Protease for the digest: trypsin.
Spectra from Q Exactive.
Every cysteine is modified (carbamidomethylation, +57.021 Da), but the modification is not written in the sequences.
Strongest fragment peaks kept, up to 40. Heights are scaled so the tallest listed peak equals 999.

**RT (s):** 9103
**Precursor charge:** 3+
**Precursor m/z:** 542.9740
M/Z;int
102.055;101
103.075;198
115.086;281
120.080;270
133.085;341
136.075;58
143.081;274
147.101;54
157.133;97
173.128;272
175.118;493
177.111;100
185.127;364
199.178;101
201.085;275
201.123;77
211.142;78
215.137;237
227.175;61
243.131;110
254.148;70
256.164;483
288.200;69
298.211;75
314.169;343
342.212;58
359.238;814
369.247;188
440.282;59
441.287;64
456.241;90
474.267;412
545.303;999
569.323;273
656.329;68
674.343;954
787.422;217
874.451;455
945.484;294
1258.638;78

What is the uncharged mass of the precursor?
1625.900 Da, from (m/z − 1.00728) × 3.

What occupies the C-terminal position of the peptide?
Arginine, written R.

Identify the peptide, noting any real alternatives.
{"AALLAELASLEADALR": 0.99}

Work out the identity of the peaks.
| m/z | ion |
|---|---|
| 545.303 | y5 |
| 674.343 | y6 |
| 359.238 | y3 |
| 175.118 | y1 |
| 256.164 | b3 |
| 874.451 | y8 |
| 474.267 | y4 |
| 185.127 | int(AL) |
| 314.169 | int(LAE) |
| 945.484 | y9 |
| 115.086 | a2 |
| 201.085 | int(AE) |
| 143.081 | b2 |
| 569.323 | b6 |
| 173.128 | int(SL-CO) |
| 215.137 | int(EL-CO) |
| 787.422 | y7 |
| 369.247 | b4 |
| 243.131 | int(EL) |
| 199.178 | int(LL-CO) |
| 102.055 | immonium E |
| 157.133 | int(AL-CO) |
| 1258.638 | y12 |
| 201.123 | int(SL) |
| 298.211 | int(ALL) |
| 288.200 | y2 |
| 656.329 | y6-H2O |
| 227.175 | int(LL) |
| 440.282 | b5 |
| 342.212 | y3-NH3 |